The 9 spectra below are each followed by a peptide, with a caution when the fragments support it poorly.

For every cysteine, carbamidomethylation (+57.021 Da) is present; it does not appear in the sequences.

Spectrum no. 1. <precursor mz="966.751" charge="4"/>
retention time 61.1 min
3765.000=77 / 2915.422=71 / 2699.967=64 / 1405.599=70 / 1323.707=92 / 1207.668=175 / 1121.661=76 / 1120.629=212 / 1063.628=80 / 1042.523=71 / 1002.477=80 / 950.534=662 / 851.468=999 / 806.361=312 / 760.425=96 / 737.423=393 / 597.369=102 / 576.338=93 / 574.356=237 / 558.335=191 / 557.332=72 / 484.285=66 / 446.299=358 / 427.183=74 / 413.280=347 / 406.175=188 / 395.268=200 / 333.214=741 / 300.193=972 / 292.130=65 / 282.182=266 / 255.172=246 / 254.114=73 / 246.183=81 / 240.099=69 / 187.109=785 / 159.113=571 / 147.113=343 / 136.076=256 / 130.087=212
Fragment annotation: 130.087 = y1-NH3 | 136.076 = Y immonium | 147.113 = y1 | 159.113 = a2 | 187.109 = b2 | 246.183 = y2 | 282.182 = b3-H2O | 292.130 = int. YQ | 300.193 = b3 | 333.214 = y3 | 395.268 = b4-H2O | 406.175 = int. NYQ | 413.280 = b4 | 446.299 = y4 | 557.332 = y5-NH3 | 558.335 = b5-H2O | 574.356 = y5 | 576.338 = b5 | 737.423 = y6 | 760.425 = b7-H2O | 851.468 = y7 | 950.534 = y8 | 1063.628 = y9 | 1120.629 = y10 | 1207.668 = y11
Candidates:
1. SVLLYTTPTTYIDDITVTTSVEQDSGLVNYQISVK [fairly confident, 90%]

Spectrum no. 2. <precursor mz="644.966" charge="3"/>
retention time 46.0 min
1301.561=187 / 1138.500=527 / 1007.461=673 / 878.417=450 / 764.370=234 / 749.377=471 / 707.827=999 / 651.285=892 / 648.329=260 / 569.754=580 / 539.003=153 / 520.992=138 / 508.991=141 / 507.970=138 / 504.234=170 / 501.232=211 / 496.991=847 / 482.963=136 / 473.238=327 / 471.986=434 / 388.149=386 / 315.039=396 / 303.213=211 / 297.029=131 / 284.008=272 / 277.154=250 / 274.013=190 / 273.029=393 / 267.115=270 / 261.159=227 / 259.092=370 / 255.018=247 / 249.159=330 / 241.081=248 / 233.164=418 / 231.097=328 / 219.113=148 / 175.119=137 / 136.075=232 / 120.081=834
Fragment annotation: 120.081 = F immonium | 136.075 = Y immonium | 175.119 = y1 | 231.097 = a2 | 233.164 = int. FI-CO | 241.081 = b2-H2O | 249.159 = int. LY-CO | 259.092 = b2 | 261.159 = int. FI | 277.154 = int. LY | 303.213 = y2 | 388.149 = b3-H2O | 501.232 = b4-H2O | 504.234 = y8^2+ | 569.754 = y9^2+ | 648.329 = y5 | 651.285 = y10^2+ | 707.827 = y11^2+ | 749.377 = y6 | 764.370 = y12^2+ | 878.417 = y7 | 1007.461 = y8 | 1138.500 = y9 | 1301.561 = y10
Candidates:
1. EEFILYMEETSEEKR [confident, 99%]

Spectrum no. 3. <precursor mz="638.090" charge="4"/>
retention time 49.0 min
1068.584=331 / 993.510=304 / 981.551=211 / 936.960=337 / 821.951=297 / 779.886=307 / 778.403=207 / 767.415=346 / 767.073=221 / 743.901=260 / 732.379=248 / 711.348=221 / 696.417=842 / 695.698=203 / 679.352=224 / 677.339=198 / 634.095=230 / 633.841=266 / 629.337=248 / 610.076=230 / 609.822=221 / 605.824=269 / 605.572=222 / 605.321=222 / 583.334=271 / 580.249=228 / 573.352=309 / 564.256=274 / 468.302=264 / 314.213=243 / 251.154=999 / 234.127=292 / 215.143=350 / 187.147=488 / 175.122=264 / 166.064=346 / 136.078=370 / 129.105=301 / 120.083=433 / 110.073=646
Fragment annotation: 110.073 = H immonium | 175.122 = y1 | 251.154 = b2 | 314.213 = int. TIV | 609.822 = y20^4+ | 610.076 = y20^4+ iso1 | 633.841 = prec-NH3^4+ | 634.095 = prec-NH3^4+ iso1 | 679.352 = y11-CH4SO^2+ | 695.698 = y17^3+ | 711.348 = y11^2+ | 743.901 = b13^2+ | 767.073 = y19^3+ | 779.886 = y12^2+ | 936.960 = y15^2+ | 993.510 = y16^2+
Candidates:
1. IHTIVISVQHNEDITLEEM(+15.99)RR [fairly confident, 90%]

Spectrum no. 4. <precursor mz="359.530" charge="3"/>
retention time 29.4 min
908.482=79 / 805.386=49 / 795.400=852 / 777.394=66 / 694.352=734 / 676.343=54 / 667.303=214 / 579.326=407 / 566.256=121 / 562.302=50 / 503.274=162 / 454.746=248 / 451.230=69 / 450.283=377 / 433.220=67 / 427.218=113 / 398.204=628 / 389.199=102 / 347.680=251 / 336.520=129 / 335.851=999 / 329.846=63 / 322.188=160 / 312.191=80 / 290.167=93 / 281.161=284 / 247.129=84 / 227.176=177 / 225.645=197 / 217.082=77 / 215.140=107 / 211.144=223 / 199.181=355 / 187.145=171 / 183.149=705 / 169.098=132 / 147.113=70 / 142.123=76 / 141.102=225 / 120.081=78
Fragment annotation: 120.081 = F immonium | 141.102 = a2 | 147.113 = y1 | 169.098 = b2 | 183.149 = int. PI-CO | 187.145 = int. IT-CO | 211.144 = int. PI | 215.140 = int. IT | 217.082 = int. TN(+0.98) | 225.645 = y3^2+ | 281.161 = y4-H2O^2+ | 290.167 = y4^2+ | 312.191 = int. PIT | 335.851 = y8^3+ | 347.680 = y5^2+ | 389.199 = y6-H2O^2+ | 398.204 = y6^2+ | 427.218 = int. PITN(+0.98) | 433.220 = int. EFR | 450.283 = y3 | 454.746 = y7^2+ | 503.274 = y8^2+ | 562.302 = y4-NH3 | 579.326 = y4 | 676.343 = y5-H2O | 694.352 = y5 | 777.394 = y6-H2O | 795.400 = y6 | 908.482 = y7
Candidates:
1. APITN(+0.98)EFRK [confident, 99%]

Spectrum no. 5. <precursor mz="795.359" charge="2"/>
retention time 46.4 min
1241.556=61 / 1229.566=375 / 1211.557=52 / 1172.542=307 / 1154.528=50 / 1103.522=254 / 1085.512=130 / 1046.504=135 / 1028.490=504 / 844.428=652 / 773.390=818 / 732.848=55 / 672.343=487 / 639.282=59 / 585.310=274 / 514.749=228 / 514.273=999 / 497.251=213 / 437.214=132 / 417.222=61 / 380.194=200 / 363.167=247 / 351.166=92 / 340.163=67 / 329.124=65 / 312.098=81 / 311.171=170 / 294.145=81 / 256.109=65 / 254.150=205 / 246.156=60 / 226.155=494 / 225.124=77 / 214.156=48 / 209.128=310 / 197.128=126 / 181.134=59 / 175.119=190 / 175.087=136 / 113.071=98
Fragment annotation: 175.119 = y1 | 246.156 = y2 | 340.163 = int. APGN | 417.222 = y4 | 497.251 = y5-NH3 | 514.273 = y5 | 585.310 = y6 | 672.343 = y7 | 773.390 = y8 | 844.428 = y9
Candidates:
1. (+43.01)-Q(+0.98)LGCGWATSAPGNAR [confident, 99%]

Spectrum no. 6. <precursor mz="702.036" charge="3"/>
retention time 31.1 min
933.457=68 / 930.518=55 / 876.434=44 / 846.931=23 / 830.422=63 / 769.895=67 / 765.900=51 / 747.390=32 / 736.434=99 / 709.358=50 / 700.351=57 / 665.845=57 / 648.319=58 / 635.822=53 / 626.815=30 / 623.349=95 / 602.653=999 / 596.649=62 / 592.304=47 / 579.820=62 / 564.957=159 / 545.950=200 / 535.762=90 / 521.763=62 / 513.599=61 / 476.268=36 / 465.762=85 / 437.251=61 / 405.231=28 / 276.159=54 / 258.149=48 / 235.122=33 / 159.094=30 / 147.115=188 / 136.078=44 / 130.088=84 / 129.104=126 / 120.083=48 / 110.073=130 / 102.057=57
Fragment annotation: 102.057 = E immonium | 110.073 = H immonium | 120.083 = F immonium | 129.104 = y1-H2O | 130.088 = y1-NH3 | 147.115 = y1 | 258.149 = y2-H2O | 276.159 = y2 | 405.231 = int. LGPH | 437.251 = y7^2+ | 465.762 = y8^2+ | 564.957 = y16^3+ | 579.820 = y10^2+ | 602.653 = y17^3+ | 623.349 = y5 | 665.845 = y12^2+ | 736.434 = y6 | 769.895 = y14^2+ | 846.931 = y16^2+ | 930.518 = y8
Candidates:
1. (+42.01)-QKLGPHAGDVEGHLSFLEK [confident, 99%]

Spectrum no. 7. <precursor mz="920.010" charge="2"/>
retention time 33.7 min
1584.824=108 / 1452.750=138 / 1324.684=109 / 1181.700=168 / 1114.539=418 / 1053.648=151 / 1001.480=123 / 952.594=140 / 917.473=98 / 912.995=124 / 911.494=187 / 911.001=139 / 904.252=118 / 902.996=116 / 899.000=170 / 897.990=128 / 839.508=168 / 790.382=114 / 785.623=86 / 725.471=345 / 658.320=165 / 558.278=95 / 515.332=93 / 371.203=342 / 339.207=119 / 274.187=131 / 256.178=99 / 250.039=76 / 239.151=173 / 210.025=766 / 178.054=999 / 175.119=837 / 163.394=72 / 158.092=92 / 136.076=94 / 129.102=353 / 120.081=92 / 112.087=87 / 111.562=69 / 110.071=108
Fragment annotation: 112.087 = R-NH3 immonium | 158.092 = y1-NH3 | 175.119 = y1 | 239.151 = b2-NH3 | 256.178 = b2 | 274.187 = y2 | 371.203 = b3 | 515.332 = y4 | 658.320 = b6 | 725.471 = y6 | 839.508 = y7 | 911.001 = prec-H2O^2+ | 911.494 = prec-NH3^2+ | 952.594 = y8 | 1053.648 = y9 | 1114.539 = b10 | 1181.700 = y10 | 1324.684 = b12 | 1452.750 = b13
Candidates:
1. VRDGTEQTINPIQIVR [confident, 99%]

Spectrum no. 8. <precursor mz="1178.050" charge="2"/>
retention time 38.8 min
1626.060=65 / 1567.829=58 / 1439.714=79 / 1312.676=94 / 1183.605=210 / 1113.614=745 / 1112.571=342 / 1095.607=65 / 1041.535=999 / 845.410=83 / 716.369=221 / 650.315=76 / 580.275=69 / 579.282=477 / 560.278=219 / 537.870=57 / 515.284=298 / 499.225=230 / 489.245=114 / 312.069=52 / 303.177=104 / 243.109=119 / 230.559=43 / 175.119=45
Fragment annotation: 175.119 = y1 | 243.109 = b2 | 303.177 = y2 | 489.245 = y4 | 499.225 = b5 | 560.278 = y5 | 716.369 = y7 | 845.410 = y8 | 1041.535 = y10 | 1112.571 = y11 | 1183.605 = y12 | 1439.714 = y14
Candidates:
1. NQANACQQQQAAPVEGVAGEQR picked at isotope +1 [fairly confident, 90%]

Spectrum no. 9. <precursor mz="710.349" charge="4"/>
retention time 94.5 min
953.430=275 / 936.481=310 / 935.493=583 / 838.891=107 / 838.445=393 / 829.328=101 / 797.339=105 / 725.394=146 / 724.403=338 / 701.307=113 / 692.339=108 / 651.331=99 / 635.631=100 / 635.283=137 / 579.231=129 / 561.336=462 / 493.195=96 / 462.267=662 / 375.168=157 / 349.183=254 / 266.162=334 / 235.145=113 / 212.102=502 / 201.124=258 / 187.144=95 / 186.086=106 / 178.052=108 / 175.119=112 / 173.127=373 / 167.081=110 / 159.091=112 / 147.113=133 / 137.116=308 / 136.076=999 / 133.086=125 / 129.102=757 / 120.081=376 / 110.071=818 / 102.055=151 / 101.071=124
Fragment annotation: 102.055 = E immonium | 110.071 = H immonium | 136.076 = Y immonium | 173.127 = int. LS-CO | 175.119 = y1 | 201.124 = int. LS | 212.102 = int. PN | 266.162 = b2 | 349.183 = y3 | 375.168 = int. PNY | 462.267 = y4 | 561.336 = y5 | 692.339 = b6-H2O | 724.403 = y6 | 838.445 = y7 | 935.493 = y8
Candidates:
1. HKTDLN(+0.98)HENLKGGDDLDPNYVLSSR [tentative, 40%]
2. HKTDLNHEN(+0.98)LKGGDDLDPNYVLSSR [doubtful, 35%]
3. HKTDLNHENLKGGDDLDPNYVLSSR picked at isotope +1 [doubtful, 15%]

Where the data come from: This sample is of Homo sapiens origin. Digestion: trypsin. MS2 fragmentation method: HCD.